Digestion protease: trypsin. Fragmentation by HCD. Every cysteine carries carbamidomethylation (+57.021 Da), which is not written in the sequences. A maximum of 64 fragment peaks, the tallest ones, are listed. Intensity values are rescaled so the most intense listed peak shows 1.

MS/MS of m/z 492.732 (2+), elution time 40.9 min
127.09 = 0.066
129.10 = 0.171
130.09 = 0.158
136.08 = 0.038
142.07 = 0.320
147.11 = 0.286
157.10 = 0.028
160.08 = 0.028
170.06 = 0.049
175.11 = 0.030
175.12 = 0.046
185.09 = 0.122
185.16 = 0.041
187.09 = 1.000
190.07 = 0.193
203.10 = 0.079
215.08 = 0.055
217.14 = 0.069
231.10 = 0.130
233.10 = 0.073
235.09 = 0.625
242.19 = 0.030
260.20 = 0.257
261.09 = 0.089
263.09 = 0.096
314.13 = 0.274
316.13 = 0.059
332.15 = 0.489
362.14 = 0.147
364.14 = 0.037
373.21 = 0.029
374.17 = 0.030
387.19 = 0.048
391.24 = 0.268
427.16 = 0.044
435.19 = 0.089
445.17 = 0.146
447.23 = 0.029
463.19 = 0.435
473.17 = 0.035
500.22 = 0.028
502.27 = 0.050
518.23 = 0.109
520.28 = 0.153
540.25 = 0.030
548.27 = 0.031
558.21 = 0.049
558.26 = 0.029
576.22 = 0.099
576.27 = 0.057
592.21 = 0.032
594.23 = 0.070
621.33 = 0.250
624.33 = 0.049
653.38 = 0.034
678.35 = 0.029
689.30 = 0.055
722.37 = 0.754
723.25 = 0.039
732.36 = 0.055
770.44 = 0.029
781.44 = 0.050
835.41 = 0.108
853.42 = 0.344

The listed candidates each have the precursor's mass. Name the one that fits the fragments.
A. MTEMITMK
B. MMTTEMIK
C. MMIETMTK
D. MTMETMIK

Answer: B
Matching b and y ions: 4 for A, 10 for B, 4 for C and 8 for D.

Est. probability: 99%
Peak labels: y1-18 (129.10), y1-17 (130.09), y1 (147.11), TT-28 internal (175.11), TT-18 internal (185.09), TT internal (203.10), MT-18 internal (215.08), TE internal (231.10), MT internal (233.10), a2 (235.09), y2-18 (242.19), y2 (260.20), EM internal (261.09), b2 (263.09), TTE-18 internal (314.13), TTE internal (332.15), TEM internal (362.14), b3 (364.14), EMI internal (374.17), y3 (391.24), MTTE internal (463.19), y4-18 (502.27), y4 (520.28), b5-18 (576.22), b5 (594.23), y5 (621.33), y6 (722.37), y7-18 (835.41), y7 (853.42)